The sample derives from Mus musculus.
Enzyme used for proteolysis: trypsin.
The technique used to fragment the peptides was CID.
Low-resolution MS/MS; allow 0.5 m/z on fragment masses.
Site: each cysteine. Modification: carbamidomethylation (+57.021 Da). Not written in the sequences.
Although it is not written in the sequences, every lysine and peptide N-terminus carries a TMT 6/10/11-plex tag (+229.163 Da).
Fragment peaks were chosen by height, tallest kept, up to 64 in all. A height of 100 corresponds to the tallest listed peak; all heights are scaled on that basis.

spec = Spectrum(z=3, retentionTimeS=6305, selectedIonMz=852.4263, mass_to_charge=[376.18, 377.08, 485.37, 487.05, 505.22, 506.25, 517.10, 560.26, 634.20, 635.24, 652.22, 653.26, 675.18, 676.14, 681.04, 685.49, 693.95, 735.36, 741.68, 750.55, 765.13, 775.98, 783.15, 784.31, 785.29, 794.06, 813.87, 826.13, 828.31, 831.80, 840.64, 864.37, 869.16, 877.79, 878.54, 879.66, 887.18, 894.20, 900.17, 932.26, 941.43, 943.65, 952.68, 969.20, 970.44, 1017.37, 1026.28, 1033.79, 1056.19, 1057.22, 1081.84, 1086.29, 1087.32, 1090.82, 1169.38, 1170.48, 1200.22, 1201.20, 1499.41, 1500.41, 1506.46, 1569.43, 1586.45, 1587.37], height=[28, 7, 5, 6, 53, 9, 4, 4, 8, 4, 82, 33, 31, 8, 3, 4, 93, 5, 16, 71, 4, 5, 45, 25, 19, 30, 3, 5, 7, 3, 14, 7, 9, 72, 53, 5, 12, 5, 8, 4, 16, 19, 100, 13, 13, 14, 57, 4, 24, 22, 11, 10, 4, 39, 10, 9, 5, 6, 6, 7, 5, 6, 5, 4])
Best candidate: SEAGTPQGENWLSWMFEK
Estimated probability: 0.99
Modifications: only the fixed ones
Molecular formula: C110[13C]8H173N25[15N]2O34S
Theoretical neutral mass: 2554.2568 Da
Intensity explained: 82%
Bonds covered: 12 of 17
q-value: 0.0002
Taxon: Mus musculus
Fragment annotation:
- y1+, 376.18
- y1+ isotope, 377.08
- y5++, 485.37
- y2-H2O+, 487.05
- y2+, 505.22
- y2+ isotope, 506.25
- b3+, 517.10
- y3-H2O+, 634.20
- y3+, 652.22
- y3+ isotope, 653.26
- b5+, 675.18
- b5+ isotope, 676.14
- b11++, 693.95
- y9++, 735.36
- b12-H2O++ or b12-NH3++, 741.68
- b12++, 750.55
- y4-H2O+, 765.13
- y4+, 783.15
- y4+ isotope, 784.31
- b13++, 794.06
- y11++, 828.31
- b14-H2O++, 877.79
- b14++, 887.18
- b7+, 900.17
- y13++, 941.43
- b15++, 952.68
- y5+, 969.20
- b16-H2O++ or b16-NH3++, 1017.37
- b16++, 1026.28
- y6+, 1056.19
- b17-H2O++ or b17-NH3++, 1081.84
- b9+, 1086.29
- b9+ isotope, 1087.32
- b17++, 1090.82
- y7+, 1169.38
- y7+ isotope, 1170.48
- b10+, 1200.22
- b12+, 1499.41
- b12+ isotope, 1500.41
- b13+, 1586.45
- b13+ isotope, 1587.37